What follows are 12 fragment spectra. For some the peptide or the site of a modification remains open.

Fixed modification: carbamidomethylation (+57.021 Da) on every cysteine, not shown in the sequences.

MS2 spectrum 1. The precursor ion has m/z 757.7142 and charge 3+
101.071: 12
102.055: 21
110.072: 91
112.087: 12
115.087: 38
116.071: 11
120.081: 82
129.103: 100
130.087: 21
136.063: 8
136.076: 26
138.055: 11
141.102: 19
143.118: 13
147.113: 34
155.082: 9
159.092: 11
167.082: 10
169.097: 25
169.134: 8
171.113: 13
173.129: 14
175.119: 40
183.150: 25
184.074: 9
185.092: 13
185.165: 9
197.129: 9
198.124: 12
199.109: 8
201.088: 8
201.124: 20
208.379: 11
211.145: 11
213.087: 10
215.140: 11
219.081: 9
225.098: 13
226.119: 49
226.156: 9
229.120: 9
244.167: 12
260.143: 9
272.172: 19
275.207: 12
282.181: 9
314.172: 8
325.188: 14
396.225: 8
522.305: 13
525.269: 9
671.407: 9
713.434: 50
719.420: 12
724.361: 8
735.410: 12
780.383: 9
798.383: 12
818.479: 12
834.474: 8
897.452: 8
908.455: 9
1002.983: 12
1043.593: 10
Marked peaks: 147.113 y1, 275.207 y2, 719.420 y6, 818.479 y7, 1043.593 y9, 522.305 y9++, 219.081 b2, 798.383 b7, 897.452 b8, 129.103 y1-H2O, 130.087 y1-NH3, 155.082 b2-CH4SO, 780.383 b7-H2O, 314.172 internal AEI, 325.188 internal PQV, 396.225 internal PQVA, 525.269 internal PQVAE, 101.071 Imm-Q, 102.055 Imm-E, 110.072 Imm-H
Best match: AM[+15.9949]LEHSLVESDPQVAEIMKK
Match probability: 0.90
Next best: none found

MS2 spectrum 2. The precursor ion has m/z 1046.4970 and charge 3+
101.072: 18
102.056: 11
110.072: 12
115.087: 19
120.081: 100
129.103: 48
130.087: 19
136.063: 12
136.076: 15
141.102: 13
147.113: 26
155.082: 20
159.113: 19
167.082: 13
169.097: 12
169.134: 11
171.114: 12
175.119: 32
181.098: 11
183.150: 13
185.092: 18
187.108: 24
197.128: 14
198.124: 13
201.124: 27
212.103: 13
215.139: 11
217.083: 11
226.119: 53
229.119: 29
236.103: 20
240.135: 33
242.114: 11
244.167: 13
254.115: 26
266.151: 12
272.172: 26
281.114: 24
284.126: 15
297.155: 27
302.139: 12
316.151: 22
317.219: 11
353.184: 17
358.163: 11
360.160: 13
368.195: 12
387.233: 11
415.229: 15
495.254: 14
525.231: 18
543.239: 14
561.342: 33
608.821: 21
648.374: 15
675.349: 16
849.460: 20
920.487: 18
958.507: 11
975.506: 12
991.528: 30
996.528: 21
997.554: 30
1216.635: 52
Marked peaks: 147.113 y1, 317.219 y3, 159.113 y3++, 561.342 y5, 648.374 y6, 920.487 y9, 991.528 y10, 1216.635 y12, 608.821 y12++, 187.108 b2, 302.139 b3, 129.103 y1-H2O, 130.087 y1-NH3, 169.097 b2-H2O, 284.126 b3-H2O, 543.239 b6-H2O, 266.151 internal PPA, 297.155 internal APQ, 368.195 internal APQA, 495.254 internal PPATQ, 101.072 Imm-Q, 120.081 Imm-F
Best match: SVDSTAPT[+79.9663]PPATQPSSVFAPQAASNSPFGIK
Match probability: 0.30
Next best: SVDSTAPTPPATQPSS[+79.9663]VFAPQAASNSPFGIK - 0.15; SVDST[+79.9663]APTPPATQPSSVFAPQAASNSPFGIK - 0.10; SVDSTAPTPPATQPS[+79.9663]SVFAPQAASNSPFGIK - 0.10

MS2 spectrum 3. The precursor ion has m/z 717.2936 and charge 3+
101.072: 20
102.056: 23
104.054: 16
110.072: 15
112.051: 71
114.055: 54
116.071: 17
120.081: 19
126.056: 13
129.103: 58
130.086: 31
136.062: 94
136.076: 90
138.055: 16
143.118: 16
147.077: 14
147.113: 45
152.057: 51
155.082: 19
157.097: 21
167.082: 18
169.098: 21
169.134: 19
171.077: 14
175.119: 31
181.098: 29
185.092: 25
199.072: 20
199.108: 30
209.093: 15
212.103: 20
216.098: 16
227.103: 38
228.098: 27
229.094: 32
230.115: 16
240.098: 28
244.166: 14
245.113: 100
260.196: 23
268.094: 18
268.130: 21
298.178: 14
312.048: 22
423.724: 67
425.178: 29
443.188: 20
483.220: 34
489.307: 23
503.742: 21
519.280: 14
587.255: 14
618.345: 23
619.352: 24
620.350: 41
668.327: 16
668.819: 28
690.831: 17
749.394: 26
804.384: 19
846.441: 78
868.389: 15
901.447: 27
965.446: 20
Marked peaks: 147.113 y1, 260.196 y2, 489.307 y4, 620.350 y5, 749.394 y6, 846.441 y7, 423.724 y7++, 114.055 b1, 228.098 b2, 443.188 b4, 129.103 y1-H2O, 130.086 y1-NH3, 425.178 b4-H2O, 101.072 Imm-Q, 102.056 Imm-E, 104.054 Imm-M
Best match: [+42.0106]-ANNTIT[+79.9663]PSS[+79.9663]SEPEMTQIK
Match probability: 0.30
Next best: [+42.0106]-ANNTIT[+79.9663]PS[+79.9663]SSEPEMTQIK - 0.25; [+42.0106]-ANNTIT[+79.9663]PSSS[+79.9663]EPEMTQIK - 0.15; [+42.0106]-ANNTITPS[+79.9663]S[+79.9663]SEPEMTQIK - 0.10

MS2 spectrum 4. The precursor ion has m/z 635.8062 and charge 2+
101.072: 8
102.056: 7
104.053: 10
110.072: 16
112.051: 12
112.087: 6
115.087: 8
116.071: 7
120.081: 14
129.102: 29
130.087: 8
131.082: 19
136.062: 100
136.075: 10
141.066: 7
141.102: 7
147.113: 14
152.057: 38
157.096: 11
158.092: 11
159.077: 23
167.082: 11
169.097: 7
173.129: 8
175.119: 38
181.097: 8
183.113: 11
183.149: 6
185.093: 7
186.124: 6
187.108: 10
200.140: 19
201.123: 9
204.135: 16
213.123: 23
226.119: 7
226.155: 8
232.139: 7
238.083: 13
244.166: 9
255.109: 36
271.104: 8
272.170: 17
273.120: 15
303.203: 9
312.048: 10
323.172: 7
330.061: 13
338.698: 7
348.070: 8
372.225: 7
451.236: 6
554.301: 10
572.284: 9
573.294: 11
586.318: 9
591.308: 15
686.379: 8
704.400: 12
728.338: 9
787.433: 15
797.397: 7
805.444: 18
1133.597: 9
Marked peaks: 147.113 y1, 204.135 y2, 303.203 y3, 591.308 y6, 704.400 y7, 159.077 b2, 273.120 b3, 129.102 y1-H2O, 130.087 y1-NH3, 186.124 y2-H2O, 187.108 y2-NH3, 372.225 y4-H2O, 686.379 y7-H2O, 787.433 y8-H3PO4, 141.066 b2-H2O, 255.109 b3-H2O, 131.082 a2
Best match: SANIT[+79.9663]ISNSVGK
Match probability: 0.80
Next best: S[+79.9663]ANITISNSVGK - 0.10; SANITISNS[+79.9663]VGK - 0.05; SANITIS[+79.9663]NSVGK - 0.05

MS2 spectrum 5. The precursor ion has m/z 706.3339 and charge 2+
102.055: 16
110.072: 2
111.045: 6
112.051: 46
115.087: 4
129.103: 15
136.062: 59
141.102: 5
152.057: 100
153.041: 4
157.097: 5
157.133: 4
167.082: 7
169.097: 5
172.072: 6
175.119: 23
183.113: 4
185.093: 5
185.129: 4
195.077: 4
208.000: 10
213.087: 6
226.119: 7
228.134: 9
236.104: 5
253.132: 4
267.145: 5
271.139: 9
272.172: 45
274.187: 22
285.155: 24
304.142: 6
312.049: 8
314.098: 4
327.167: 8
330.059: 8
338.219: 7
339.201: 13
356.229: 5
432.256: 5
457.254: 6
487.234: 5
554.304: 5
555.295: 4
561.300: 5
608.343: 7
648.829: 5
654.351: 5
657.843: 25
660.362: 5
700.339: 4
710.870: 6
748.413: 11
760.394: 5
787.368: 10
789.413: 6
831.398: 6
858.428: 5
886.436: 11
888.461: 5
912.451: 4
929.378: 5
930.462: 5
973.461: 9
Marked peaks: 175.119 y1, 272.172 y2, 561.300 y5, 929.378 y9, 228.134 b2, 285.155 b3, 831.398 y9-H3PO4, 930.462 y10-H3PO4, 267.145 b3-H2O
Best match: LNGVVS[+79.9663]GSGSTTPR
Match probability: 0.85
Next best: LNGVVSGS[+79.9663]GSTTPR - 0.10

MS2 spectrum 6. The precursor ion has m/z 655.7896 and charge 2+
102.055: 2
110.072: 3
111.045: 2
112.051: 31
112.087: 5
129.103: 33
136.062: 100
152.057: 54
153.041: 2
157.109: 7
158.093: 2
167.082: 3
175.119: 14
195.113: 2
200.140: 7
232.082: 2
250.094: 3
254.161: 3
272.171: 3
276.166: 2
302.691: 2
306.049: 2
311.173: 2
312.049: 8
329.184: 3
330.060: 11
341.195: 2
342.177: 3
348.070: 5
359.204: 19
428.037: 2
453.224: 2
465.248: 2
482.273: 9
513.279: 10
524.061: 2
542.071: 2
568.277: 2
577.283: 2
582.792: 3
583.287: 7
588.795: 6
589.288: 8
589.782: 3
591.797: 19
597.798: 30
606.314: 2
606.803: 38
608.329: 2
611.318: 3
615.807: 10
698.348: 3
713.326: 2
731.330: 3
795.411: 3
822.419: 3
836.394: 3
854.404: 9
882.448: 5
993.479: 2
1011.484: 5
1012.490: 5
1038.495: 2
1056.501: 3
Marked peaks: 175.119 y1, 359.204 y3, 254.161 b2, 482.273 b4, 611.318 b5, 698.348 b6, 157.109 y1-H2O, 158.093 y1-NH3, 341.195 y3-H2O, 342.177 y3-NH3, 731.330 y7-H3PO4, 1056.501 y10-H3PO4, 465.248 b4-NH3, 854.404 b8-H3PO4, 1038.495 b10-H3PO4, 606.803 prec-H3PO4++, 102.055 Imm-E, 112.087 Imm-R-NH3
Best match: RPLDESSS[+79.9663]PSR
Match probability: 0.85
Next best: RPLDESS[+79.9663]SPSR - 0.15

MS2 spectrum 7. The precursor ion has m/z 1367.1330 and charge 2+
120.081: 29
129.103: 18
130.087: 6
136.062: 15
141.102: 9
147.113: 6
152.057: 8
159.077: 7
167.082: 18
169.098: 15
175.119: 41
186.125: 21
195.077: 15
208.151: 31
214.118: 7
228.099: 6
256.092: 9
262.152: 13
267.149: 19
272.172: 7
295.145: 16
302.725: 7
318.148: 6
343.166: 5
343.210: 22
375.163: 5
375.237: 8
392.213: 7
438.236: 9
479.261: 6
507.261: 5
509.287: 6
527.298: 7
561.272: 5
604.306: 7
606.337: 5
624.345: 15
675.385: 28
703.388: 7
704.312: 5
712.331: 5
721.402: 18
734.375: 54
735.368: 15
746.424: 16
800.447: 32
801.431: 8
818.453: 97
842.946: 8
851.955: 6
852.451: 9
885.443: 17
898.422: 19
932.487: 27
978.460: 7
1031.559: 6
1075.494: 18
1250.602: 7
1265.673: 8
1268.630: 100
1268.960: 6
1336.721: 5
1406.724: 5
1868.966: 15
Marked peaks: 175.119 y1, 343.210 y3, 527.298 y5, 624.345 y6, 721.402 y7, 818.453 y8, 932.487 y9, 1031.559 y10, 1265.673 y12, 1336.721 y13, 851.955 y17++, 509.287 y5-H2O, 606.337 y6-H2O, 703.388 y7-H2O, 800.447 y8-H2O, 801.431 y8-NH3, 842.946 y17-H2O++, 1868.966 y19-H3PO4, 256.092 b3-H2O, 438.236 internal PPTAA, 120.081 Imm-F, 852.451 y17++ iso1
Best match: DSASSFTAPS[+79.9663]PPTAASFVNPPPPSPAR
Match probability: 0.65
Next best: DSASSFTAPSPPT[+79.9663]AASFVNPPPPSPAR - 0.10; DSASSFT[+79.9663]APSPPTAASFVNPPPPSPAR - 0.05

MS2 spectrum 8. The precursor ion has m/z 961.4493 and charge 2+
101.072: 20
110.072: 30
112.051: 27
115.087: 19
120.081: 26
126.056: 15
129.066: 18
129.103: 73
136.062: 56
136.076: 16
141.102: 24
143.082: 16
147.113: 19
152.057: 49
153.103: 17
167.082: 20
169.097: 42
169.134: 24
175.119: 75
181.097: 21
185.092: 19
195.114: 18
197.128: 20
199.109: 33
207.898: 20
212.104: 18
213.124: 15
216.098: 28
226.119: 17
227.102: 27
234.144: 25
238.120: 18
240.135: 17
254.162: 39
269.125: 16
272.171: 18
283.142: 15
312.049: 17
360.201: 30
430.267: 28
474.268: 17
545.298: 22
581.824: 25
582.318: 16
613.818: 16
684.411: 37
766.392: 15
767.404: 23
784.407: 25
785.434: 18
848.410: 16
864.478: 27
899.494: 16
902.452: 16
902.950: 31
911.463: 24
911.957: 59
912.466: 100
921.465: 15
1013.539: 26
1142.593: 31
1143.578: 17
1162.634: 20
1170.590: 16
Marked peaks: 175.119 y1, 474.268 y4, 684.411 y6, 899.494 y8, 1013.539 y9, 216.098 b2, 269.125 b3-H2O, 912.466 prec-H3PO4++
Best match: TNAS[+79.9663]PTKENNTPLGIER
Match probability: 0.35
Next best: T[+79.9663]NASPTKENNTPLGIER - 0.25; TNASPT[+79.9663]KENNTPLGIER - 0.25

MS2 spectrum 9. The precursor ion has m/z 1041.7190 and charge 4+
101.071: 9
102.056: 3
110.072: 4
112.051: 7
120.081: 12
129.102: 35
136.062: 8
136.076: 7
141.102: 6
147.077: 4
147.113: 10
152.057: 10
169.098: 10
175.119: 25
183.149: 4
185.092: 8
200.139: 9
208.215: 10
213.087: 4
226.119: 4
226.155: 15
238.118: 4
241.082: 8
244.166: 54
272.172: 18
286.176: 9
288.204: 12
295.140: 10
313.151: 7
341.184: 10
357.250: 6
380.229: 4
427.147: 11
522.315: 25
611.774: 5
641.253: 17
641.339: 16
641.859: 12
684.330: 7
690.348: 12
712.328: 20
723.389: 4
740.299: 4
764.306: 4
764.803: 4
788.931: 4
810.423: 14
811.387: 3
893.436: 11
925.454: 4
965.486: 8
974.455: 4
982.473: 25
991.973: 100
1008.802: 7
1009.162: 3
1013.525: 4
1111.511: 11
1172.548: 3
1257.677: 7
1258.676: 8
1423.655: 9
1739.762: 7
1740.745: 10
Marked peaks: 175.119 y1, 288.204 y2, 522.315 y4, 723.389 y6, 810.423 y7, 925.454 y8, 982.473 y9, 1111.511 y10, 1423.655 y13, 712.328 y13++, 200.139 b2, 974.455 b19++, 611.774 y11-NH3++, 684.330 b7-H3PO4, 286.176 internal LAT, 295.140 internal PSQ-H2O, 313.151 internal PSQ, 341.184 internal PDK, 101.071 Imm-Q, 102.056 Imm-E, 110.072 Imm-H
Best match: AKQGTES[+79.9663]PALATSSTPDKPAS[+79.9663]LAAGNEPSQEGDSSNPHIR
Match probability: 0.25
Next best: AKQGTES[+79.9663]PALATSST[+79.9663]PDKPASLAAGNEPSQEGDSSNPHIR - 0.20; AKQGTES[+79.9663]PALATSS[+79.9663]TPDKPASLAAGNEPSQEGDSSNPHIR - 0.10; AKQGTES[+79.9663]PALATS[+79.9663]STPDKPASLAAGNEPSQEGDSSNPHIR - 0.05

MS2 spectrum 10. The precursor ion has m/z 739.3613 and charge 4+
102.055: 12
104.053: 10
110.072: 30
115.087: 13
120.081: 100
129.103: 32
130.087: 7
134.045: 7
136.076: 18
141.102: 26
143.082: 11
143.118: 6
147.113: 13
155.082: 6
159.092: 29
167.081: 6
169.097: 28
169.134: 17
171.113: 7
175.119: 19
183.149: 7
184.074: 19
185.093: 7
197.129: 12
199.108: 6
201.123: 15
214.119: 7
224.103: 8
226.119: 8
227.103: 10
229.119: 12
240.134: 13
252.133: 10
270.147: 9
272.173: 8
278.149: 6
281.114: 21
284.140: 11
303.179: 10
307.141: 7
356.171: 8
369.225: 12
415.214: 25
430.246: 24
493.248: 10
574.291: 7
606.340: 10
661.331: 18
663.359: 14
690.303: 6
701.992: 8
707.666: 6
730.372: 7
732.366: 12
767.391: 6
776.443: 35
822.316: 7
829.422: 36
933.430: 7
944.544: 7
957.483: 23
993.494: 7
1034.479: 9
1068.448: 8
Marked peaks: 147.113 y1, 430.246 y3, 661.331 y6, 732.366 y7, 829.422 y8, 415.214 y8++, 957.483 y10, 143.082 b2, 214.119 b3, 493.248 b6, 606.340 b7, 663.359 b8, 776.443 b9, 129.103 y1-H2O, 130.087 y1-NH3, 115.087 a2, 226.119 internal GAP, 240.134 internal APA, 252.133 internal PAT-H2O, 270.147 internal PAT, 110.072 Imm-H, 159.092 Imm-W
Best match: AAAAAHIGLPATSTWGTGS[+79.9663]PVGAPASGSPWK
Match probability: 0.45
Next best: AAAAAHIGLPATS[+79.9663]TWGTGSPVGAPASGSPWK - 0.15; AAAAAHIGLPATST[+79.9663]WGTGSPVGAPASGSPWK - 0.10; AAAAAHIGLPAT[+79.9663]STWGTGSPVGAPASGSPWK - 0.10

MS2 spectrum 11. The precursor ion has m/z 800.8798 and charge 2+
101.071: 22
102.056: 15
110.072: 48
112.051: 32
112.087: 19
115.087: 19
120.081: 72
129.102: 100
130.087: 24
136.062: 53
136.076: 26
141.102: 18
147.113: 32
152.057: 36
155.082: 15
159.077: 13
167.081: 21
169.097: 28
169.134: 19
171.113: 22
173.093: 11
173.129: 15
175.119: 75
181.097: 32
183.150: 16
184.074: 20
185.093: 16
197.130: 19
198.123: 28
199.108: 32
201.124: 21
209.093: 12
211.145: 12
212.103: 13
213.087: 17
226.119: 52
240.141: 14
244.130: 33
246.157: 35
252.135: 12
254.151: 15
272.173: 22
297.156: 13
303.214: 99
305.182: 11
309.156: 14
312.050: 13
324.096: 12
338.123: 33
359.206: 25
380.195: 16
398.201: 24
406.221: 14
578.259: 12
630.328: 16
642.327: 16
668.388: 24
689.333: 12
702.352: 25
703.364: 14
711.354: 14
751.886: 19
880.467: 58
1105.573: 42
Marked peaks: 175.119 y1, 303.214 y2, 668.388 y5, 880.467 y7, 1105.573 y9, 244.130 b3, 630.328 y11-H3PO4++, 226.119 b3-H2O, 297.156 b4-H2O, 398.201 b5-H3PO4, 751.886 prec-H3PO4++, 578.259 internal PDLHD, 101.071 Imm-Q, 110.072 Imm-H, 112.087 Imm-R-NH3
Best match: SGVAT[+79.9663]PQPDLHDKR
Match probability: 0.75
Next best: S[+79.9663]GVATPQPDLHDKR - 0.15

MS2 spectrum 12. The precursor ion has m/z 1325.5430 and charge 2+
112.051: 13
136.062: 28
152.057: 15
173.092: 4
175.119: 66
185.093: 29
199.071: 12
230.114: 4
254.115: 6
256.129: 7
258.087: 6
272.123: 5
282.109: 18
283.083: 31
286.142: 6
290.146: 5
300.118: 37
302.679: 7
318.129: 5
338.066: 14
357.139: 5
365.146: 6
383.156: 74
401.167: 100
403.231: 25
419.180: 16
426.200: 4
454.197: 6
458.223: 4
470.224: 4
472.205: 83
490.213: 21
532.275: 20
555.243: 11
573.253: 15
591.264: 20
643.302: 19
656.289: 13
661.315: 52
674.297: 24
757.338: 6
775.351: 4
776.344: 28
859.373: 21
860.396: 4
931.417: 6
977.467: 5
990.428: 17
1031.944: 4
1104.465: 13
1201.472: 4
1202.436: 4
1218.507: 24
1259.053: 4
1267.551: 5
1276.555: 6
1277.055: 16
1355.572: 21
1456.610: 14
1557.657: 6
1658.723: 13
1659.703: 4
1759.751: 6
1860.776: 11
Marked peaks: 175.119 y1, 290.146 y2, 403.231 y3, 532.275 y4, 661.315 y5, 776.344 y6, 1202.436 y9, 318.129 b3, 419.180 b4, 490.213 b5, 591.264 b6, 643.302 y5-H2O, 859.373 y7-H3PO4, 990.428 y8-H3PO4, 1104.465 y9-H3PO4, 1218.507 y10-H3PO4, 1355.572 y11-H3PO4, 1456.610 y12-H3PO4, 1557.657 y13-H3PO4, 1658.723 y14-H3PO4, 1759.751 y15-H3PO4, 1031.944 y18-H3PO4++, 199.071 b2-H2O, 300.118 b3-H2O, 401.167 b4-H2O, 472.205 b5-H2O, 573.253 b6-H2O, 674.297 b7-H2O, 775.351 b8-H2O, 1276.555 prec-H3PO4++, 173.092 internal TA, 1277.055 prec-H3PO4++ iso1
Best match: [+42.0106]-SSTTATTTTTTTHNNMT[+79.9663]DEELDR
Match probability: 0.99
Next best: none found

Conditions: The analysed material came from Neurospora crassa. Protein cleavage by trypsin. Recorded on Q Exactive.